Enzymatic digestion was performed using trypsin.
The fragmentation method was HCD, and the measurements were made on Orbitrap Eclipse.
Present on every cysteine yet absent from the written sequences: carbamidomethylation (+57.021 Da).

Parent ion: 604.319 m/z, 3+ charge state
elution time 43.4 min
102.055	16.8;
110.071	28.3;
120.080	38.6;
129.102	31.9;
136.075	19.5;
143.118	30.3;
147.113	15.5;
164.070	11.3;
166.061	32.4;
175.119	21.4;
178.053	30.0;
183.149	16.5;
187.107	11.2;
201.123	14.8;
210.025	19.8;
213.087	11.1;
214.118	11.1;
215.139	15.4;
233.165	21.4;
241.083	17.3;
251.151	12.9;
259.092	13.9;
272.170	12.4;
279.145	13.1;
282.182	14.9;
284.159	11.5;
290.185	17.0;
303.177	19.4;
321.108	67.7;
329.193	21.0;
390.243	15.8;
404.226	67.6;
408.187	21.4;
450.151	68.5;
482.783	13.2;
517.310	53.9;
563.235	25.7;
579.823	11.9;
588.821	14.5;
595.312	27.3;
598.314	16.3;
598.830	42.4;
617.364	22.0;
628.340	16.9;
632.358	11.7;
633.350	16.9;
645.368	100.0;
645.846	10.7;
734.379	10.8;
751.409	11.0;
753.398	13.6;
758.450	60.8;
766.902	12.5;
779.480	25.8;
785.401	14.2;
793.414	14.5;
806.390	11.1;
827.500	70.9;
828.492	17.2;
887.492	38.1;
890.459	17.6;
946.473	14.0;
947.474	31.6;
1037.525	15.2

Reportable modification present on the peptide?
Yes. Reportable: formylation on the N-terminus.

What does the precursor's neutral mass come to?
That works out to 1809.935 Da: (m/z − 1.00728) × 3.

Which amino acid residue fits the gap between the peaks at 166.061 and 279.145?
The gap comes to 113.084. The residue that fits is leucine or isoleucine (L/I), residue mass 113.084.

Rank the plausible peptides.
  [Formyl]-HLEINPDHPIVETLR: 0.85

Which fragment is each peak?
* 827.500 = y7
* 166.061 = b1
* 110.071 = immonium H
* 617.364 = y5
* 408.187 = b3
* 175.119 = y1
* 102.055 = immonium E
* 598.314 = precursor-H2O+++
* 588.821 = y10++
* 482.783 = y8++
* 279.145 = b2
* 251.151 = a2
* 766.902 = y13++
* 579.823 = y10-H2O++
* 645.846 = y11++

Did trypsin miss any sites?
Missed cleavages: none.

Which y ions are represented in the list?
y1, y5, y7, y8, y10, y11 and y13.

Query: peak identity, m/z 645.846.
It is y11++ at m/z 645.846: the last 11 residues (NPDHPIVETLR), charge 2+.

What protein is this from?
Heat shock protein HSP 90-beta (Hsp90ab1, P11499), residues 625 to 639.